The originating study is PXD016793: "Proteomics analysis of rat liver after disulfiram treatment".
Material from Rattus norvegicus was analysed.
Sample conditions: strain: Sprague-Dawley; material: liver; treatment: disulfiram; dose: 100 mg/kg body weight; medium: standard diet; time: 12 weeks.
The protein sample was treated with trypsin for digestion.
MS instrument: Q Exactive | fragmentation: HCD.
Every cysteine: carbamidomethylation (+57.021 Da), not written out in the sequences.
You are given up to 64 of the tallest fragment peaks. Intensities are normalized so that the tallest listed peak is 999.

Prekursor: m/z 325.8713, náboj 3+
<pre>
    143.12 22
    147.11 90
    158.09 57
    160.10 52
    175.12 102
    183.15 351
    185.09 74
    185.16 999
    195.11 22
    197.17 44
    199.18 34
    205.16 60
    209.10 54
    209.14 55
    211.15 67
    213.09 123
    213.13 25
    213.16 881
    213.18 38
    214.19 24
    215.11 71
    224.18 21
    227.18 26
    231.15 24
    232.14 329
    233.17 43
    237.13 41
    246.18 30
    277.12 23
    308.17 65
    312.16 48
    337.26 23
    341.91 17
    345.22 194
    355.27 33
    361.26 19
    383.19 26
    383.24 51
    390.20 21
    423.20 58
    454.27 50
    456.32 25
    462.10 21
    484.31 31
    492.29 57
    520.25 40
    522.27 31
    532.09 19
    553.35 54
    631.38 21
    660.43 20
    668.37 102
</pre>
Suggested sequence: KILEFLGR
Confidence: secure
Alternatives: none
Modified residues: none
Formula: C46H78N12O11
Error: +0.8 ppm
Cleavages seen: 5 of 7
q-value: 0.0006
Species: Rattus norvegicus
Precursor neutral mass: 974.592 Da
Residues whose order the peaks leave open: K1-L3
Matched peaks: 175.12 y1; 232.14 y2; 345.22 y3; 492.29 y4; 355.27 b3; 484.31 b4; 631.38 b5; 158.09 y1-17; 215.11 y2-17; 337.26 b3-18; 214.19 a2; 456.32 a4